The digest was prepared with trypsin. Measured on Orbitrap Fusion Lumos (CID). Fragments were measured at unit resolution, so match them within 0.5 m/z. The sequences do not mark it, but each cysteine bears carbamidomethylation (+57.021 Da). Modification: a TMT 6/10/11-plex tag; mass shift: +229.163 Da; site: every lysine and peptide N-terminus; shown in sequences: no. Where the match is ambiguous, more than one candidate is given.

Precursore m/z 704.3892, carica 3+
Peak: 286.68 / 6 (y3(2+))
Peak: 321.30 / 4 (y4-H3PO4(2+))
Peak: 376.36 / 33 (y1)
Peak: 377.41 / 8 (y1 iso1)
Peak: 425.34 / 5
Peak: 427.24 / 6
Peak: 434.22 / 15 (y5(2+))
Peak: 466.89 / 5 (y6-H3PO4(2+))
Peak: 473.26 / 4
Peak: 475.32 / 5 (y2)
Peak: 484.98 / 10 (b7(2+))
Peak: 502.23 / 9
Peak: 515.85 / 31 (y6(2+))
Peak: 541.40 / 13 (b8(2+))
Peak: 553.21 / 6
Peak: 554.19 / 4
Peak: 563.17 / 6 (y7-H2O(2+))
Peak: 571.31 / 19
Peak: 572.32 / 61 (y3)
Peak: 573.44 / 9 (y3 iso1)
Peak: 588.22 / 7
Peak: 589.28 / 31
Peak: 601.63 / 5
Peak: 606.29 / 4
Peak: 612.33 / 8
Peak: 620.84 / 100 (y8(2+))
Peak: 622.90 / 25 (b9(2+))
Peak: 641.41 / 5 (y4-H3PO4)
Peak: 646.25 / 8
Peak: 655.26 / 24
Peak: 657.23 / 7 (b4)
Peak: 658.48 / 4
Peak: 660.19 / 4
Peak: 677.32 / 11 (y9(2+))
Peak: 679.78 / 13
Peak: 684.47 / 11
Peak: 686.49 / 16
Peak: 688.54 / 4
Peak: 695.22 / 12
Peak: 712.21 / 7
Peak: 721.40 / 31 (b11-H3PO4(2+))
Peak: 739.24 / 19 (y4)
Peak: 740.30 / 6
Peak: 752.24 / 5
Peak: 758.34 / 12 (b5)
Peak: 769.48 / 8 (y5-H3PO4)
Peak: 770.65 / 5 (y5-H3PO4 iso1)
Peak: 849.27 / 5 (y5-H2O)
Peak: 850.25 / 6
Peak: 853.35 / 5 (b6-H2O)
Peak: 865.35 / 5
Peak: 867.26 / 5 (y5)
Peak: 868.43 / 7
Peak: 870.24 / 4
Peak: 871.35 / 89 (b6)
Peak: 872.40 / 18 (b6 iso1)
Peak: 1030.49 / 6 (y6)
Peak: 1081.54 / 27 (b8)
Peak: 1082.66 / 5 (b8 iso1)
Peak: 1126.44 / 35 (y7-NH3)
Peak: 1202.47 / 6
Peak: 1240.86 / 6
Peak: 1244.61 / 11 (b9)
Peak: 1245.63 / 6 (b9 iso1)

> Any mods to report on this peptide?
Yes, this peptide has phosphorylation on S11.

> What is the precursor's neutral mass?
2110.146 Da, found by subtracting 1.00728 from the m/z and multiplying the difference by 3.

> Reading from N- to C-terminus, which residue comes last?
Residue: lysine (K).

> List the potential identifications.
1) EQGLTLPLYQS(+79.97)PVK [very strong, 99%]

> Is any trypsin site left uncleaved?
No missed sites.

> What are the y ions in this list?
y1, y2, y3, y4, y5, y6, y8 and y9.

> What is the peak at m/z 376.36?
Ion y1 is the peak at m/z 376.36: the last residue (K), charge 1+.